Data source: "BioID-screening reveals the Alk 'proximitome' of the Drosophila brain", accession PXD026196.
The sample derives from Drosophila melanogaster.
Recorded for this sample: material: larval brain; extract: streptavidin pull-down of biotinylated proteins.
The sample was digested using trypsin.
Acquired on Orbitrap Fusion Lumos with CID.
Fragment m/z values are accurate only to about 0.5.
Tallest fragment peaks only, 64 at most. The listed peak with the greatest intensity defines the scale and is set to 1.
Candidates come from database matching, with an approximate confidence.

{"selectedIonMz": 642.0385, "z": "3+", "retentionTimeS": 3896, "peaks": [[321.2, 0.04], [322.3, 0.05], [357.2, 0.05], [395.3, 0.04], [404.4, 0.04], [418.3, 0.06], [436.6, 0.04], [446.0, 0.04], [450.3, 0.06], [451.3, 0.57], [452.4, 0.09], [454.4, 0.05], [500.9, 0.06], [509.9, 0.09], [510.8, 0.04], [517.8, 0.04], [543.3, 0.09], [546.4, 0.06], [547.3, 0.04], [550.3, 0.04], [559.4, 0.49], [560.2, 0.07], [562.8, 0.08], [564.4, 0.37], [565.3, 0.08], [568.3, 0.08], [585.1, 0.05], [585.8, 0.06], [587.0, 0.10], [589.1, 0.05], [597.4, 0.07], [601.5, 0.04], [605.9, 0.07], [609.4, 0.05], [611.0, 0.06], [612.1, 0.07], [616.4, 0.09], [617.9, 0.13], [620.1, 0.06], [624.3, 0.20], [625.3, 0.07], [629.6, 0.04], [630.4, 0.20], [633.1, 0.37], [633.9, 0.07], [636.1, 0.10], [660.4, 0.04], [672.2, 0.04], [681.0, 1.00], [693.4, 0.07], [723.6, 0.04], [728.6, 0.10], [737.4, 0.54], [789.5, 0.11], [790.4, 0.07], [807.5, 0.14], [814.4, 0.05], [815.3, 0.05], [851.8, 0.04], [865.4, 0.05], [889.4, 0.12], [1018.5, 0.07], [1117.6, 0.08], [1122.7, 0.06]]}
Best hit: (tmtpro)-NQIETQVNELK(tmtpro)
Reliability: very strong, 99%
Chemical formula: C71[13C]14H144N18[15N]4O27; Precursor error: +0.7 ppm; Cleavages seen: 7 of 10; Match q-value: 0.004; Observed mass: 1923.094 Da; Stretches of unproven order: N1-I3, T5-Q6
Marked peaks: [(451.3, "y1"), (452.4, "y1 M+1"), (509.9, "b6^2+"), (546.4, "y2-H2O"), (559.4, "b7^2+"), (564.4, "y2"), (565.3, "y2 M+1"), (568.3, "y7^2+"), (616.4, "b8^2+"), (624.3, "y8-NH3^2+ or y8-H2O^2+"), (633.1, "y8^2+"), (636.1, "p-H2O^3+"), (660.4, "b3"), (681.0, "b9^2+"), (693.4, "y3"), (728.6, "b10-H2O^2+"), (737.4, "b10^2+"), (789.5, "b4 or y4-H2O"), (807.5, "y4"), (1018.5, "b6"), (1117.6, "b7")]